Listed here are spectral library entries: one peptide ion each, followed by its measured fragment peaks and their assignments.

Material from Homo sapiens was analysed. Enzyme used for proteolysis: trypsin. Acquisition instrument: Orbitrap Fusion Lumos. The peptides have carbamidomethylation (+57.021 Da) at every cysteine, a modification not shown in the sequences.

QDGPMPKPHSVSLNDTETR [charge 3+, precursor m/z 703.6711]
159.076	9	?
159.113	9	?
175.118	11	y1
187.071	15	?
198.087	8	?
212.102	10	?
216.098	8	a2
226.082	17	b2-H2O
226.155	42	int. PK
227.066	15	b2-NH3
234.145	18	?
235.119	24	int. PH
244.092	24	b2
276.166	31	y2
296.135	10	?
308.160	14	?
325.186	10	?
353.145	16	?
381.141	29	b4-NH3
432.270	9	?
436.184	33	?
460.265	11	int. PKPH
472.227	9	?
486.227	17	b9-NH3^2+
506.257	33	y4
511.197	9	b5-H2O
520.733	18	?
529.744	16	b10-NH3^2+
547.300	11	int. PKPHS
565.281	9	?
613.787	11	?
621.283	14	y5
622.294	10	b12-H2O^2+
646.320	13	?
669.324	12	y12-H2O^2+
678.332	35	y12^2+
686.319	16	?
692.000	23	?
694.317	19	?
697.669	47	p-H2O^3+
735.327	54	y6
790.904	46	y14^2+
848.409	25	y7
904.948	11	y16^2+
905.449	13	y16^2+ isotope
909.431	10	?
920.461	13	?
933.459	28	y17^2+
933.963	37	y17^2+ isotope
935.442	100	y8
963.453	13	?
990.971	14	y18^2+
1024.476	10	?
1034.510	44	y9
1079.489	10	?
1080.488	25	?
1081.489	55	?
1103.538	10	y10-H2O
1104.522	14	y10-NH3
1110.517	14	?
1121.542	85	y10
1149.472	12	?
1194.576	13	?
1355.654	32	y12
Assignment confidence: very strong

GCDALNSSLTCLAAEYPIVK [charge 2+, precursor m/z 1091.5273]
183.148	7	int. PI-CO
201.032	4	?
202.082	4	int. NS
211.143	11	int. PI
218.058	12	b2
219.116	5	?
228.133	4	int. LN
242.077	14	?
246.180	19	y2
276.063	5	int. CD
286.122	5	?
294.181	4	?
300.156	7	int. DAL
310.212	10	int. PIV
333.086	41	b3
347.101	7	int. CDA
359.265	4	y3
374.205	8	int. YPI
376.128	12	a4
387.097	4	?
401.148	7	?
404.122	30	b4
456.318	100	y4
471.207	5	?
472.187	13	?
489.212	15	a5
497.269	6	?
501.139	5	?
517.210	13	b5
569.205	5	?
586.229	7	?
614.222	10	b6-NH3
619.381	49	y5
631.252	5	b6
699.346	4	?
701.256	5	b7-NH3
718.278	4	b7
748.423	17	y6
788.289	5	b8-NH3
809.358	4	?
819.460	29	y7
865.360	6	?
883.365	6	?
890.497	29	y8
901.391	5	?
918.418	5	?
933.422	4	?
1003.581	18	y9
1047.482	5	?
1049.483	6	?
1163.608	26	y10
1212.548	4	?
1264.656	45	y11
1326.586	9	?
1377.739	20	y12
1439.680	7	?
1440.663	7	?
1464.775	26	y13
1551.806	29	y14
1624.746	5	?
1647.826	4	y15-H2O
1648.836	8	y15-NH3
1665.847	28	y15
1778.939	7	y16
Assignment confidence: very strong

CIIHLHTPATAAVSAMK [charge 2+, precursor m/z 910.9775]
147.112	37	y1
169.098	11	int. PA
192.657	11	?
223.154	21	int. IH-CO
246.127	46	a2
251.149	32	int. IH
274.121	37	b2
278.152	42	y2
327.677	10	?
328.115	13	?
334.440	11	?
349.190	24	y3
387.209	20	b3
416.232	11	?
436.221	59	y4
449.682	12	?
487.279	13	?
496.273	33	a4
511.324	48	?
512.321	13	?
524.265	96	b4
535.286	18	y5
563.792	22	b10-H2O^2+
572.805	19	b10^2+
599.309	31	b11-H2O^2+
606.329	15	y6
608.320	53	b11^2+
609.352	27	a5
637.348	56	b5
643.836	54	b12^2+
693.372	36	b13^2+
717.878	23	y14^2+
727.882	30	b14-H2O^2+
728.384	41	b14-H2O^2+ isotope
774.408	33	b6
774.922	15	?
831.436	14	y9-H2O
857.441	23	b7-H2O
875.454	45	b7
880.322	21	?
881.338	13	?
882.444	17	?
901.968	16	p-H2O^2+
902.469	51	p-NH3^2+
946.503	87	y10
993.422	20	?
1047.545	49	y11
1166.598	25	y12-H2O
1184.603	100	y12
1215.623	14	b11
1297.684	29	y13
1298.679	30	y13 isotope
1385.724	17	b13
1434.755	22	y14
1435.782	18	?
Assignment confidence: very strong